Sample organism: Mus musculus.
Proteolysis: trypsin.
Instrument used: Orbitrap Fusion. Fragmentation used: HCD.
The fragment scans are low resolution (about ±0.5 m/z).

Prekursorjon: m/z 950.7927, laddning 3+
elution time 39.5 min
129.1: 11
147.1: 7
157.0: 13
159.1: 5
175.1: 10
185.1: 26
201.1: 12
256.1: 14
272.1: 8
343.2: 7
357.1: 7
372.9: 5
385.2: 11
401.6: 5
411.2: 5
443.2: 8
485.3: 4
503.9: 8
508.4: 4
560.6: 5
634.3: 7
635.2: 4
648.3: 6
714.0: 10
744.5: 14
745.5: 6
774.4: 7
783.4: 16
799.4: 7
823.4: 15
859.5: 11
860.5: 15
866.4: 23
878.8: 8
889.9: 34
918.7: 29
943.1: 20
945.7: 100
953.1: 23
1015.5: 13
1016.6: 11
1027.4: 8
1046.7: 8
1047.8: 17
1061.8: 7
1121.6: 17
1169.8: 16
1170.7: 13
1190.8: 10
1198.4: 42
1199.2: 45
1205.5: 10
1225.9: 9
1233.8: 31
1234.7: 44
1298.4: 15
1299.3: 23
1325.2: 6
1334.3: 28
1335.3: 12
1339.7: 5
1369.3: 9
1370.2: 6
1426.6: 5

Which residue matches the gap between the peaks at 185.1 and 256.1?
The residue mass of alanine (A) is 71.0, which matches the gap of 71.0.

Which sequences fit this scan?
1. LAAEAGNMTRPPTDASFNFDANKQQR, probability 0.99

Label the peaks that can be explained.
175.1: y1 | 744.5: y6 | 372.9: y6(2+) | 503.9: y8(2+) | 634.3: y10(2+) | 918.7: y16(2+) | 1169.8: y20(2+) | 1198.4: y21(2+) | 1233.8: y22(2+) | 1298.4: y23(2+) | 1369.3: y25(2+) | 185.1: b2 | 256.1: b3 | 385.2: b4 | 1015.5: b10 | 866.4: b17(2+) | 783.4: b16-H2O(2+) | 357.1: a4 | 485.3: a6 | 157.0: a2 or y1-H2O | 859.5: y7 or b9 | 745.5: y6 isotope

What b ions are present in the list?
b2, b3, b4, b10 and b17.